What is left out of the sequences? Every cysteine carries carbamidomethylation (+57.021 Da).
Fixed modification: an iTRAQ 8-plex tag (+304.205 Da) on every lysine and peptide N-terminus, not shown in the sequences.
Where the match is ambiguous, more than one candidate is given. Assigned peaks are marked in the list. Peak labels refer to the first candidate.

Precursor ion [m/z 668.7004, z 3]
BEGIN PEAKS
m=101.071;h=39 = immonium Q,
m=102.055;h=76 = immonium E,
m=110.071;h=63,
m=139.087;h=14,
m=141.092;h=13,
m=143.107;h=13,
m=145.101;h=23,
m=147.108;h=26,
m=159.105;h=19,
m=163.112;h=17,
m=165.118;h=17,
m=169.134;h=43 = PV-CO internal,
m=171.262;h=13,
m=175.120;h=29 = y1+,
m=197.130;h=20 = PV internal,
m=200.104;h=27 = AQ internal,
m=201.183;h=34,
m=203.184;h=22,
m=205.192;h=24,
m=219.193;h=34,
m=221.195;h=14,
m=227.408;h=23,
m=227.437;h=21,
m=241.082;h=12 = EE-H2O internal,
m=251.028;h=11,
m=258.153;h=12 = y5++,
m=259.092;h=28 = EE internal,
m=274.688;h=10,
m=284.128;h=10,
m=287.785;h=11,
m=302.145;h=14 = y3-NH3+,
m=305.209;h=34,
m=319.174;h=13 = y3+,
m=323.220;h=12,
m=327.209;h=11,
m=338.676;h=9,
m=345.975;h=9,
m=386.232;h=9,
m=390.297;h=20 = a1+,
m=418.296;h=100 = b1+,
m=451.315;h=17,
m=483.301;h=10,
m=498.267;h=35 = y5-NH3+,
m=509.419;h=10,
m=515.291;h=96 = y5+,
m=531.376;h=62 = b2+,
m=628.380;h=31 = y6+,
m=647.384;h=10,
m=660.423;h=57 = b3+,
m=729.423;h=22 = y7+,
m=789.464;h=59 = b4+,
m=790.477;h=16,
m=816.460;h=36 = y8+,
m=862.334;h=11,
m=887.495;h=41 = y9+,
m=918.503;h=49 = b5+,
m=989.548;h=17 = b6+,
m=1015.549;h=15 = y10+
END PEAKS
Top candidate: LIEEEAQASTIPVGSR
Est. probability: 0.99
Alternative assignments: none
Modified residues: only the fixed ones
Cleavages seen: 13 of 15
From protein: Tubulin-folding cofactor B (TBCB, A0A452FXK6)
Organism: Capra hircus

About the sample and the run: Source organism: Capra hircus. Sample conditions: strain: Anhui white goat; material: ovary; itraq mix: prepubertal and pubertal ovaries. Protein digestion was performed with trypsin. The experiment used Q Exactive HF as its mass spectrometer.